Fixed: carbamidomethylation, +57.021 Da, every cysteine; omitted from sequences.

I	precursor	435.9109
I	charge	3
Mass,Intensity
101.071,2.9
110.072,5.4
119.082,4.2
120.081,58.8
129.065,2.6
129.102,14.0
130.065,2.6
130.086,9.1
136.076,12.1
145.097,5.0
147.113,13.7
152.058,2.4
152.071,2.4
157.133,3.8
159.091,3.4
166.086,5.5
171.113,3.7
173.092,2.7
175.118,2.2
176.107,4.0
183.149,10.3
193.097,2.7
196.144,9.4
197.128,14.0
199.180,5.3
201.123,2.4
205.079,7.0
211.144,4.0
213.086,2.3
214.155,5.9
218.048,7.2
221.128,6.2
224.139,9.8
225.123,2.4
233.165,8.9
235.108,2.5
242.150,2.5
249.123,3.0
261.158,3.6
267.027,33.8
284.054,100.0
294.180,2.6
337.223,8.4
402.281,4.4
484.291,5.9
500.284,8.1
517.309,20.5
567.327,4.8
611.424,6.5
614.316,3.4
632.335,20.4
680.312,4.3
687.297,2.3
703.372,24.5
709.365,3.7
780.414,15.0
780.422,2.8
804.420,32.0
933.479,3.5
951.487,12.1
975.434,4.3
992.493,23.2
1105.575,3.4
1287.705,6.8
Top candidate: QLLFTADDRVK
Probability correct: 99%
Chemical formula: C58H96N16O18; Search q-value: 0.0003; Protein's organism: Danio rerio; Neutral mass: 1304.711 Da; Order not fixed by the main ion series: Q1-L2, R9-V10
Labelled peaks:
* 101.071 = a1
* 120.081 = Imm-F
* 129.102 = y1-H2O
* 130.086 = y1-NH3
* 147.113 = y1
* 214.155 = a2
* 224.139 = b2-H2O
* 225.123 = b2-NH3
* 242.150 = b2
* 337.223 = b3-H2O
* 402.281 = y3
* 484.291 = b4-H2O
* 500.284 = y4-NH3
* 517.309 = y4
* 632.335 = y5
* 703.372 = y6
* 804.420 = y7
* 933.479 = y8-H2O
* 951.487 = y8

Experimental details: The sample comes from Danio rerio. Recorded for this sample: material: larval heads. Digestion was done with trypsin. The data come from Q Exactive. These are deconvoluted peaks, so an ion of higher charge, the precursor included, can appear at its 1+ m/z.